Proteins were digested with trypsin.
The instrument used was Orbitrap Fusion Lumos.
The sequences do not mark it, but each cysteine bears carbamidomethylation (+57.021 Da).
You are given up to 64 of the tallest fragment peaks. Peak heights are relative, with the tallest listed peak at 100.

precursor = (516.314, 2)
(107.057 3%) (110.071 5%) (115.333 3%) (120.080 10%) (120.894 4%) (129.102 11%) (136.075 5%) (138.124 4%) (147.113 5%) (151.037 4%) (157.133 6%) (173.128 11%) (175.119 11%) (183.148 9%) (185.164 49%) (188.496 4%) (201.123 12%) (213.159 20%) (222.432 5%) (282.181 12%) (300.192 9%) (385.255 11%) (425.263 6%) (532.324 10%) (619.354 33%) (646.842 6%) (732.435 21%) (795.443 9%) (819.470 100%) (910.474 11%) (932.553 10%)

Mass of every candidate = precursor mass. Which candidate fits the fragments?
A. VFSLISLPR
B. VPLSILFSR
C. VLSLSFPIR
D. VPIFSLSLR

Answer: C
Number of matched b and y ions: 3 for A, 2 for B, 9 for C and 2 for D.

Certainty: almost certain, 99%
Annotation:
m/z 120.080: F immonium
m/z 173.128: internal-LS-CO
m/z 175.119: y1
m/z 185.164: a2
m/z 201.123: internal-LS
m/z 213.159: b2
m/z 282.181: b3-H2O
m/z 300.192: b3
m/z 385.255: y3
m/z 532.324: y4
m/z 619.354: y5
m/z 732.435: y6
m/z 819.470: y7
m/z 932.553: y8